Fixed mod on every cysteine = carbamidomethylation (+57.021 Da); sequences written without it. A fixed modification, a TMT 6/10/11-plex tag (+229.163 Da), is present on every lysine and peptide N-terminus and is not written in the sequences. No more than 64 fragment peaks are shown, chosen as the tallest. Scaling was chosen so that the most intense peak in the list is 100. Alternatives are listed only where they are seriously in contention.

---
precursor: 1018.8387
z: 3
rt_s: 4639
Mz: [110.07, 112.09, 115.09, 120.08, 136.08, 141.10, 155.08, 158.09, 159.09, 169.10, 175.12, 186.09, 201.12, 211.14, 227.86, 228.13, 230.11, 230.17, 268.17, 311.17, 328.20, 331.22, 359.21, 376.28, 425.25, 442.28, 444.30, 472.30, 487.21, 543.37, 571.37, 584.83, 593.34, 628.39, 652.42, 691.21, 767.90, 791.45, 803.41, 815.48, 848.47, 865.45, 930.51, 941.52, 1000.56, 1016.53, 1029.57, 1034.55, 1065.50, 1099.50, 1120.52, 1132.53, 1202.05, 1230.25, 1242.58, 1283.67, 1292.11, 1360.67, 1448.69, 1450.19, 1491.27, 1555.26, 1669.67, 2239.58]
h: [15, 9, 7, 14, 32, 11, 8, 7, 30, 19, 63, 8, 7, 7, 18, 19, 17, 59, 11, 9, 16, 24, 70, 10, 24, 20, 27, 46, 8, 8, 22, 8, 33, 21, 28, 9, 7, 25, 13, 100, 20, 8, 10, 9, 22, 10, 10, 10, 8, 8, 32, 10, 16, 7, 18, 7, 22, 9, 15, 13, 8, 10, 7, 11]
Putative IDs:
1. EIVGYGWN(-nh3)GTACYADRVDYPLPAVR	likely, 70%
Measured neutral mass: 3053.494 Da
Assignments:
112.09 → R-NH3 immonium
136.08 → Y immonium
141.10 → int(PA-CO)
158.09 → y(1)-NH3
159.09 → W immonium
169.10 → int(PA)
175.12 → y(1)
211.14 → int(PL)
230.11 → int(GTA)
230.17 → whole tag
268.17 → int(PAV)
328.20 → y(3)-NH3
331.22 → a(1)
359.21 → b(1)
425.25 → y(4)-NH3
442.28 → y(4)
444.30 → a(2)
472.30 → b(2)
543.37 → a(3)
571.37 → b(3)
584.83 → y(10)-NH3++
593.34 → y(10)++
628.39 → b(4)
652.42 → y(6)
767.90 → y(13)++
791.45 → b(5)
815.48 → y(7)
848.47 → b(6)
930.51 → y(8)
1029.57 → y(9)
1034.55 → b(7)
1120.52 → b(18)++
1132.53 → y(20)++
1202.05 → b(19)++
1242.58 → y(22)++
1292.11 → y(23)++
1360.67 → b(11)

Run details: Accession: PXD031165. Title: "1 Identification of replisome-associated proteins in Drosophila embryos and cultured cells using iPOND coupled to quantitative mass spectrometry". Species sampled: Drosophila melanogaster. Experimental condition: extract: iPOND streptavidin pull-down of EdU-labelled nascent chromatin; multiplexed conditions: EdU pulse and thymidine chase replicates. Cleaved with trypsin. For these spectra the fragmentation method was HCD.